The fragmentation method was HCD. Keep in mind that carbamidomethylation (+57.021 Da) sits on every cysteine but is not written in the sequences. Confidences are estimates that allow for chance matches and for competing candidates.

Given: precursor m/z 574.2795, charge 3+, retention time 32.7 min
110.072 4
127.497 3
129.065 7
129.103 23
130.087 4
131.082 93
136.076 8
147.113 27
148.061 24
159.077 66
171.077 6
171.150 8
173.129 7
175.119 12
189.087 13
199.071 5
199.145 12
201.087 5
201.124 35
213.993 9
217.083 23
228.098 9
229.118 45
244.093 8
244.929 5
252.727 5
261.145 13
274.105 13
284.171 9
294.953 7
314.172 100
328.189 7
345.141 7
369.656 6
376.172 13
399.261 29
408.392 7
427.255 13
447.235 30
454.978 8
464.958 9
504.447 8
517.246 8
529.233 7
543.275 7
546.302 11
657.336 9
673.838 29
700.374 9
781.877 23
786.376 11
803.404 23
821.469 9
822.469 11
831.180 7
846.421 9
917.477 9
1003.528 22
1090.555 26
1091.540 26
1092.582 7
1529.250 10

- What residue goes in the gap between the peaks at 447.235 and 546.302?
  Here the gap is 99.067, a match for valine (V) with its residue mass of 99.068.

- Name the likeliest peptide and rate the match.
  SASEGAQSSLQEVYHK (high, 99%)

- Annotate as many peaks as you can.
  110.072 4 imm. H
127.497 3 ?
129.065 7 ?
129.103 23 y(1)-18
130.087 4 y(1)-17
131.082 93 a(2)
136.076 8 imm. Y
147.113 27 y(1)
148.061 24 ?
159.077 66 b(2)
171.077 6 ?
171.150 8 ?
173.129 7 ?
175.119 12 ?
189.087 13 ?
199.071 5 ?
199.145 12 ?
201.087 5 ?
201.124 35 ?
213.993 9 ?
217.083 23 ?
228.098 9 b(3)-18
229.118 45 ?
244.093 8 ?
244.929 5 ?
252.727 5 ?
261.145 13 ?
274.105 13 SEG internal
284.171 9 y(2)
294.953 7 ?
314.172 100 ?
328.189 7 ?
345.141 7 ASEG internal
369.656 6 ?
376.172 13 ?
399.261 29 ?
408.392 7 ?
427.255 13 ?
447.235 30 y(3)
454.978 8 ?
464.958 9 ?
504.447 8 ?
517.246 8 ?
529.233 7 ?
543.275 7 ?
546.302 11 y(4)
657.336 9 y(5)-18
673.838 29 y(12)^2
700.374 9 ?
781.877 23 y(14)^2
786.376 11 y(6)-17
803.404 23 y(6)
821.469 9 ?
822.469 11 ?
831.180 7 ?
846.421 9 ?
917.477 9 ?
1003.528 22 y(8)
1090.555 26 y(9)
1091.540 26 ?
1092.582 7 ?
1529.250 10 ?